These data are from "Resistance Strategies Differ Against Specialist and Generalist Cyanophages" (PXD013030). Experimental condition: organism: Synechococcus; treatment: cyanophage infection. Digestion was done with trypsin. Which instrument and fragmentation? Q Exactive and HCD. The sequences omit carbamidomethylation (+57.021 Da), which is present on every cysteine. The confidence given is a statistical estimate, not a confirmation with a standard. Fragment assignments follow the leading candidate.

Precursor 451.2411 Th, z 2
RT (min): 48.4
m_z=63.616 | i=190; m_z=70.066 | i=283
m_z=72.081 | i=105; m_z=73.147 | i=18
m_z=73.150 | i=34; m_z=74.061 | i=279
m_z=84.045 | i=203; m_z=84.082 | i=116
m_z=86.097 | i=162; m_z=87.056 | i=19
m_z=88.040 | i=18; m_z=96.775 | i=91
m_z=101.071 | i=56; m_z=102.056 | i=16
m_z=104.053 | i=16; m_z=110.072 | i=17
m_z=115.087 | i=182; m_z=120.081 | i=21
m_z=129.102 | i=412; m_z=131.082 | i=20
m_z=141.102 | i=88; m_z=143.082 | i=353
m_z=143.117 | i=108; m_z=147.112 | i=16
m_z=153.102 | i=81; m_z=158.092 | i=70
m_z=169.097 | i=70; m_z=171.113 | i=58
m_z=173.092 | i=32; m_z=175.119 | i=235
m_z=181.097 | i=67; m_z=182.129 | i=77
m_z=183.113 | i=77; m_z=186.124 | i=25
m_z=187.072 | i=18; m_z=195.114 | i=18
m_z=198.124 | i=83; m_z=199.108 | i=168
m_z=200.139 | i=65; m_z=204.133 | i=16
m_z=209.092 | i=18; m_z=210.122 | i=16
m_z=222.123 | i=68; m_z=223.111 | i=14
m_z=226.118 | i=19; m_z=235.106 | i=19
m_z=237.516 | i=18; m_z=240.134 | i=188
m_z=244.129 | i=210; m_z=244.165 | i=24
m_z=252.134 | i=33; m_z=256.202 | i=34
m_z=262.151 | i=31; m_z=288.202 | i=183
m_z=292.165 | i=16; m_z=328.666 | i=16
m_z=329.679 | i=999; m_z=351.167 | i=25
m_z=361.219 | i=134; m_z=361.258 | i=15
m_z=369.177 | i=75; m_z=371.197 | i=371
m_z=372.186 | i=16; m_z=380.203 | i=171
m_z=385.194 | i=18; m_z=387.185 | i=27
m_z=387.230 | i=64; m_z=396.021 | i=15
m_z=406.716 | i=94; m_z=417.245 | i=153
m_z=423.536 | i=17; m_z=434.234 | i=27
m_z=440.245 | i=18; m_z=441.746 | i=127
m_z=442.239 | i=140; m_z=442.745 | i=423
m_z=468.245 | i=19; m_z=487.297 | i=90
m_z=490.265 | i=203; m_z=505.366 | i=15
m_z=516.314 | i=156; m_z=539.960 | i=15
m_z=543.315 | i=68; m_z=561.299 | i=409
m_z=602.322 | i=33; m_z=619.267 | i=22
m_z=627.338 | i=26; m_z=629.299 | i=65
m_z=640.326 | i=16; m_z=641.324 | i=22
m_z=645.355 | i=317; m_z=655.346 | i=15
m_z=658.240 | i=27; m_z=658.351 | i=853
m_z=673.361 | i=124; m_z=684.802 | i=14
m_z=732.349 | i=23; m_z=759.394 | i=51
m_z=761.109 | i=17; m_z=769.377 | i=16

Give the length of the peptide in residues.
Its length is 9 residues.

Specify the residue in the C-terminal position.
That is arginine (R).

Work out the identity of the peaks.
329.679: y6^2
658.351: y6
561.299: y5
371.197: y7-H2O^2
143.082: b2
70.066: Imm-P
74.061: Imm-T
175.119: y1
244.129: b3
490.265: y4
84.045: Imm-E-H2O
115.087: a2
380.203: y7^2
199.108: int. TP
442.239: precursor-H2O^2
361.219: y3
72.081: Imm-V
406.716: y8-H2O^2
141.102: int. PA-CO
169.097: int. PA
158.092: y1-NH3
181.097: int. TP-H2O
171.113: int. TP-CO
759.394: y7
173.092: int. AT
262.151: y2
387.185: int. AEVS
641.324: y6-NH3
226.118: b3-H2O
640.326: b7
102.056: Imm-E

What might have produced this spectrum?
AATPAEVSR (confidence 0.99)

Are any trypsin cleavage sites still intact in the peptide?
The peptide contains none.

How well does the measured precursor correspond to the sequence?
Against the calculated m/z of 451.2405, the error is +1.3 ppm.

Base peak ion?
At m/z 329.679 the ion is y6^2, which denotes the last 6 residues (PAEVSR), charge 2+.